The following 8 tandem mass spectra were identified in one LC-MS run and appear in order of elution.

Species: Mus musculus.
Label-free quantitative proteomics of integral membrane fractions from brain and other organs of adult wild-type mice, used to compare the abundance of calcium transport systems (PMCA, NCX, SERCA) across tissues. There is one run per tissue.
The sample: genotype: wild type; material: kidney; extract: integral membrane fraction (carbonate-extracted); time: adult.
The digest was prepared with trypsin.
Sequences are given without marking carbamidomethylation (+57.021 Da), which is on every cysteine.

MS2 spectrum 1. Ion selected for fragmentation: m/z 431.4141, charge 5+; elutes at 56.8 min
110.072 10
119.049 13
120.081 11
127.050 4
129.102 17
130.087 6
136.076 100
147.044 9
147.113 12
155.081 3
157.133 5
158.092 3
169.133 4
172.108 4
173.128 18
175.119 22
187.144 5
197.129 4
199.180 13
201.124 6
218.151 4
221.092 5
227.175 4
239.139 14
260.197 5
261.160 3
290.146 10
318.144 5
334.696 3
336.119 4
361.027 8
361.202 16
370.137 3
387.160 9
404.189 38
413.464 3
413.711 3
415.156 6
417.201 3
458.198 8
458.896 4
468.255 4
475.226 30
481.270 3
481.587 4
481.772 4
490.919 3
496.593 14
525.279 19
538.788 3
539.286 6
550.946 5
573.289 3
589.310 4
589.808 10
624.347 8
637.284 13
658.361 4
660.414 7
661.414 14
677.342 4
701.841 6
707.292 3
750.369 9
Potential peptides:
1) YGDYNKEIHKPGYLANDR 0.90
Mods: none
Share of listed intensity explained: 42%
Backbone bonds with an ion: 7 of 17
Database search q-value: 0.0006
Organism: Mus musculus
Annotated peaks: 110.072 is imm H, 136.076 is imm Y, 155.081 is int. PG, 158.092 is y1-NH3, 175.119 is y1, 221.092 is b2, 290.146 is y2, 318.144 is int. PGY, 336.119 is b3, 387.160 is y3-NH3, 404.189 is y3, 458.198 is y4-NH3, 475.226 is y4, 701.841 is b12++

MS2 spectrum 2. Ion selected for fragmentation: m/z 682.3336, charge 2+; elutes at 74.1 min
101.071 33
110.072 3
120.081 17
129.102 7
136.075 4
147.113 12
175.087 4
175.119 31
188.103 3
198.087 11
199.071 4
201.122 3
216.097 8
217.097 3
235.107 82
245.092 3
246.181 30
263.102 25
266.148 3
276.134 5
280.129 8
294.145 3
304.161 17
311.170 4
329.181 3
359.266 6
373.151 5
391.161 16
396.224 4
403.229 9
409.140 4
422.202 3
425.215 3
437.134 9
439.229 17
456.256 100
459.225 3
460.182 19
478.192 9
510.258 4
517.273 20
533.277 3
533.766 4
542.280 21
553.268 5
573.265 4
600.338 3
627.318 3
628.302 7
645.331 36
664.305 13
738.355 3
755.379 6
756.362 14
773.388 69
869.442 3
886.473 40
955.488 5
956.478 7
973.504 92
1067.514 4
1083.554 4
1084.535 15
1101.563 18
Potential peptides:
1) DFQSLQQNVER 0.99
Mods: none
Share of listed intensity explained: 72%
Backbone bonds with an ion: 9 of 10
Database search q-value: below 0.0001
Organism: Mus musculus
Annotated peaks: 101.071 is imm Q, 120.081 is imm F, 175.119 is y1, 188.103 is int. QS-CO, 198.087 is int. QS-H2O, 201.122 is int. SL, 216.097 is int. QS, 235.107 is a2, 245.092 is b2-H2O, 263.102 is b2, 276.134 is int. FQ, 304.161 is y2, 311.170 is int. QSL-H2O, 329.181 is int. QSL, 373.151 is b3-H2O, 391.161 is b3, 403.229 is y3, 460.182 is b4-H2O, 478.192 is b4, 517.273 is y4, 542.280 is y9-H2O++, 573.265 is b5-H2O, 627.318 is y5-H2O, 628.302 is y5-NH3, 645.331 is y5, 755.379 is y6-H2O, 756.362 is y6-NH3, 773.388 is y6, 869.442 is y7-NH3, 886.473 is y7, 955.488 is y8-H2O, 956.478 is y8-NH3, 973.504 is y8, 1083.554 is y9-H2O, 1084.535 is y9-NH3, 1101.563 is y9

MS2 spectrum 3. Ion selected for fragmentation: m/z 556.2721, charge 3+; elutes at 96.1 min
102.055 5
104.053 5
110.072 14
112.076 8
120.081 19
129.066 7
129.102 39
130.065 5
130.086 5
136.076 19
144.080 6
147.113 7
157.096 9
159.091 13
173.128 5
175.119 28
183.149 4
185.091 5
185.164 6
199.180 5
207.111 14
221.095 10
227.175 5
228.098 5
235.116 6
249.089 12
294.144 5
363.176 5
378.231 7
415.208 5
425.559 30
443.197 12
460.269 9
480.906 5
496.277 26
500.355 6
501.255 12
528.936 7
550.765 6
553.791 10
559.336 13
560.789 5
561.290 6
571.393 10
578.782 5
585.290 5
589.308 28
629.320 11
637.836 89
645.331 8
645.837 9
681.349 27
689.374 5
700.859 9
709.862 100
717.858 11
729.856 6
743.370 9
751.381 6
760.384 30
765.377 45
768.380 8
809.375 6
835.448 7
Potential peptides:
1) M(ox)TGSPADRFEVWVR 0.99
Mods: oxidation on M1
Share of listed intensity explained: 53%
Backbone bonds with an ion: 11 of 13
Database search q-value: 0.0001
Organism: Mus musculus
Annotated peaks: 102.055 is imm E, 104.053 is imm M, 120.081 is imm F, 159.091 is imm W, 175.119 is y1, 185.091 is b2-CH4SO, 221.095 is a2, 249.089 is b2, 460.269 is y3, 496.277 is y7++, 553.791 is y8++, 559.336 is y4, 589.308 is y9++, 629.320 is y10-NH3++, 637.836 is y10++, 681.349 is y11++, 700.859 is y12-H2O++, 709.862 is y12++, 751.381 is y13-H2O++, 760.384 is y13++, 835.448 is y6

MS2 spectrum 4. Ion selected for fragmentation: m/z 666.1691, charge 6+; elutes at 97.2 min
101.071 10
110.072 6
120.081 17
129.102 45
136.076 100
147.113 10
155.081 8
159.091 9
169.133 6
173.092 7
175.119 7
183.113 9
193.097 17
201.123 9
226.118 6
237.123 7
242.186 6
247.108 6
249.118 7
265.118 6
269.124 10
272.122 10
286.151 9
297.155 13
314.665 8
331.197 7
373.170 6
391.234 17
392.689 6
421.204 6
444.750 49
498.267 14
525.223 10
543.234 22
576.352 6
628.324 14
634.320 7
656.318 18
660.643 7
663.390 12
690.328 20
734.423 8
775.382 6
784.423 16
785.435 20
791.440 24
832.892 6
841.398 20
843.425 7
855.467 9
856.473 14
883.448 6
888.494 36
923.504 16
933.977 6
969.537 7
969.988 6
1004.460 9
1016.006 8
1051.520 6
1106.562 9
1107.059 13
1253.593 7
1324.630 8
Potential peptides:
1) ERPCLQGYYTAAELKPVFDRPPQDSNAPGASGKPFK 0.90
Mods: only the fixed ones
Share of listed intensity explained: 67%
Backbone bonds with an ion: 13 of 35
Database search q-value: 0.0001
Organism: Mus musculus
Annotated peaks: 101.071 is imm Q, 120.081 is imm F, 129.102 is y1-H2O, 136.076 is imm Y, 147.113 is y1, 155.081 is int. PG, 173.092 is int. TA, 226.118 is int. PQ, 237.123 is int. YT-CO, 242.186 is int. LK, 247.108 is int. YT-H2O, 265.118 is int. YT, 269.124 is b2-NH3, 272.122 is b4++, 286.151 is b2, 297.155 is int. APGA, 373.170 is int. TAAE, 391.234 is y3, 392.689 is b6++, 421.204 is b7++, 444.750 is y9++, 498.267 is int. PGASGK, 525.223 is b4-H2O, 543.234 is b4, 576.352 is y5, 628.324 is a5, 656.318 is b5, 734.423 is y7, 791.440 is y8, 841.398 is b7, 888.494 is y9, 1004.460 is b8, 1106.562 is y21++, 1107.059 is y21++ iso1

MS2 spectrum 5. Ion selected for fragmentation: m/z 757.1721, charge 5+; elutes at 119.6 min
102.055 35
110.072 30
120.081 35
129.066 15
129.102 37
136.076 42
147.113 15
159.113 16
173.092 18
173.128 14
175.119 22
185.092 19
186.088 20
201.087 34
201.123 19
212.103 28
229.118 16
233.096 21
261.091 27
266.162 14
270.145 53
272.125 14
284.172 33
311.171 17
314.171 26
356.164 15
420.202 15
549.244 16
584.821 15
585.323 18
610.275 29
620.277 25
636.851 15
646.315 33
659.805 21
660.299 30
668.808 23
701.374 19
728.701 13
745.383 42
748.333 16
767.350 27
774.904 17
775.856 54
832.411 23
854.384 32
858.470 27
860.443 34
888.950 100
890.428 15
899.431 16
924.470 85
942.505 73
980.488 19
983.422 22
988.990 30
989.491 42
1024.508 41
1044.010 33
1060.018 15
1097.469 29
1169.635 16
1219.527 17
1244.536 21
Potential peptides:
1) EMIESM(ox)KEGSVVVDLAAEAGGNFETTKPGELYVHK 0.90
Mods: oxidation on M6
Share of listed intensity explained: 66%
Backbone bonds with an ion: 15 of 34
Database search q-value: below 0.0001
Organism: Mus musculus
Annotated peaks: 102.055 is a1, 110.072 is imm H, 120.081 is imm F, 129.066 is int. AG, 129.102 is y1-H2O, 136.076 is imm Y, 147.113 is y1, 173.092 is int. AE-CO, 186.088 is int. AGG, 201.087 is int. AE, 201.123 is int. DL-CO, 229.118 is int. DL, 233.096 is a2, 261.091 is b2, 266.162 is y2-H2O, 272.125 is int. AAE, 284.172 is y2, 314.171 is int. VVD, 356.164 is b3-H2O, 610.275 is b11-H2O++, 636.851 is y11++, 659.805 is b12-H2O++, 660.299 is b12-NH3++, 668.808 is b12++, 701.374 is y12++, 767.350 is b14-NH3++, 774.904 is y13++, 775.856 is b14++, 860.443 is y15++, 888.950 is y16++, 924.470 is y17++, 942.505 is y8, 980.488 is y18-NH3++, 988.990 is y18++, 989.491 is y18++ iso1, 1024.508 is y19++, 1060.018 is y20++, 1219.527 is b11-H2O

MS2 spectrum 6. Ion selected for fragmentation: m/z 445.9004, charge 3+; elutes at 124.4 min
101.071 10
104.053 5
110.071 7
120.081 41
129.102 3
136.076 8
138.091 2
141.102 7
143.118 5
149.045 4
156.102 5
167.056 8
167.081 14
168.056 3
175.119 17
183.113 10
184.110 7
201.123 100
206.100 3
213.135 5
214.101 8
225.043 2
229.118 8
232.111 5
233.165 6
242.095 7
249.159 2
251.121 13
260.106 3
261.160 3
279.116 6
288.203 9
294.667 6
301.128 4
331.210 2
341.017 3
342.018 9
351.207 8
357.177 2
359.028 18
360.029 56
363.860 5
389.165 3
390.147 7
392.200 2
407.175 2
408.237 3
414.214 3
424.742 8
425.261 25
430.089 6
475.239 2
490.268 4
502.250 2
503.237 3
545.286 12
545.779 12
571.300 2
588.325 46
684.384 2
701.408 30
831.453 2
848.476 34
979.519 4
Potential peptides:
1) DLQMFLYHLR 0.99
Mods: none
Share of listed intensity explained: 67%
Backbone bonds with an ion: 8 of 9
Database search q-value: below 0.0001
Organism: Mus musculus
Annotated peaks: 101.071 is imm Q, 104.053 is imm M, 110.071 is imm H, 120.081 is imm F, 136.076 is imm Y, 175.119 is y1, 201.123 is a2, 213.135 is y3++, 229.118 is b2, 232.111 is int. QM-CO, 233.165 is int. FL-CO, 251.121 is int. MF-CO, 260.106 is int. QM, 261.160 is int. FL, 279.116 is int. MF, 288.203 is y2, 294.667 is y4++, 301.128 is int. YH, 351.207 is y5++, 357.177 is b3, 392.200 is int. MFL, 407.175 is int. QMF, 408.237 is y3-NH3, 414.214 is int. LYH, 424.742 is y6++, 425.261 is y3, 490.268 is y7++, 545.779 is y8-NH3++, 571.300 is y4-NH3, 588.325 is y4, 684.384 is y5-NH3, 701.408 is y5, 831.453 is y6-NH3, 848.476 is y6, 979.519 is y7

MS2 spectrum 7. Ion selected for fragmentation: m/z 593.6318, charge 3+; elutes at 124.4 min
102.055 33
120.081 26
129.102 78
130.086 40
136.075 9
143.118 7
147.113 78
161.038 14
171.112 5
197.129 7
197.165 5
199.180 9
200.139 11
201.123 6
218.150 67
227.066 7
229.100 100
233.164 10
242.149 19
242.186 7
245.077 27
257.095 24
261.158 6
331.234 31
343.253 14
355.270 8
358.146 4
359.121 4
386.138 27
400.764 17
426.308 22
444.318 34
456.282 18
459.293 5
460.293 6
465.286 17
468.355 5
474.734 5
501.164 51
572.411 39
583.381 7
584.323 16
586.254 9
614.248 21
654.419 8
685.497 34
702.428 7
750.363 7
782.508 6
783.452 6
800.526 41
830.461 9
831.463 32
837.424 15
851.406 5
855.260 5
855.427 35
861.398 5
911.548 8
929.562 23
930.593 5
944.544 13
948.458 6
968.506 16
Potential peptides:
1) FIVNDELPTCILCGK 0.90
Mods: only the fixed ones
Share of listed intensity explained: 24%
Backbone bonds with an ion: 5 of 14
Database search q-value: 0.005
Organism: Mus musculus
Annotated peaks: 102.055 is imm E, 120.081 is imm F, 129.102 is y1-H2O, 130.086 is y1-NH3, 147.113 is y1, 233.164 is a2, 261.158 is b2, 474.734 is y8++, 750.363 is y6, 851.406 is y7, 948.458 is y8

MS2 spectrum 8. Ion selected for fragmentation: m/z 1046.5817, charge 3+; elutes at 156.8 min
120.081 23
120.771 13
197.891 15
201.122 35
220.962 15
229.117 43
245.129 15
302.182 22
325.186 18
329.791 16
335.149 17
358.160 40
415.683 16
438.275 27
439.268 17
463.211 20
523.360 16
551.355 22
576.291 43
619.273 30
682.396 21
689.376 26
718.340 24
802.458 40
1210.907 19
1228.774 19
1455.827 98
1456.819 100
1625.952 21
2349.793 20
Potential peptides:
1) DLEFGGVPGAVLIMLGLPACVLLLLLQCR 0.90
Mods: only the fixed ones
Share of listed intensity explained: 68%
Backbone bonds with an ion: 10 of 28
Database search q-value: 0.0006
Organism: Mus musculus
Annotated peaks: 120.081 is imm F, 201.122 is a2, 229.117 is b2, 325.186 is int. VPGA, 335.149 is y2, 358.160 is b3, 463.211 is y3, 551.355 is int. PGAVLI, 576.291 is y4, 619.273 is b6, 689.376 is y5, 718.340 is b7, 802.458 is y6, 1455.827 is y12, 1456.819 is y12 iso1